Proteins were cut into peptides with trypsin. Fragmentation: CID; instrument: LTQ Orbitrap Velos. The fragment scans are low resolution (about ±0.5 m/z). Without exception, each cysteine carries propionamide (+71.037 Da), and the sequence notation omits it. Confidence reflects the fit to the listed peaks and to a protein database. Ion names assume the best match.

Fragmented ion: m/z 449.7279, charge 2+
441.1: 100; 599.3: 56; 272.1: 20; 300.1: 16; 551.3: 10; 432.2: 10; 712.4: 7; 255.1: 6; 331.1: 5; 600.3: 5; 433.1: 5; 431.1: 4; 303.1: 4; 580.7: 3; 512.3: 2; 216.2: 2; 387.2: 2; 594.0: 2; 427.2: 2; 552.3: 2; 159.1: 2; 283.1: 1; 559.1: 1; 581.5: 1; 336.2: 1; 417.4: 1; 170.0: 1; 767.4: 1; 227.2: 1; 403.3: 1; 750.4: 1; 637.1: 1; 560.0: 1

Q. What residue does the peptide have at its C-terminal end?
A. It is lysine (K).

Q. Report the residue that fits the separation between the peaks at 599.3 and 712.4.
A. The step is 113.1; leucine or isoleucine (L/I) has residue mass 113.1 and matches it.

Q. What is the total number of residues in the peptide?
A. 7 amino acid residues.

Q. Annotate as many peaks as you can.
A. y4 (512.3), y5 +S (599.3), y6 +L (712.4), y2-H2O (216.2), a2 (272.1), b2 or y5(2+) (300.1), p-H2O(2+) (441.1), y5 iso1 (600.3)

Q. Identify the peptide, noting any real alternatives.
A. WLSFMSK (high)

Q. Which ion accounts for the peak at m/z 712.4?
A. The ion y6 accounts for m/z 712.4: the last 6 residues (LSFMSK), charge 1+.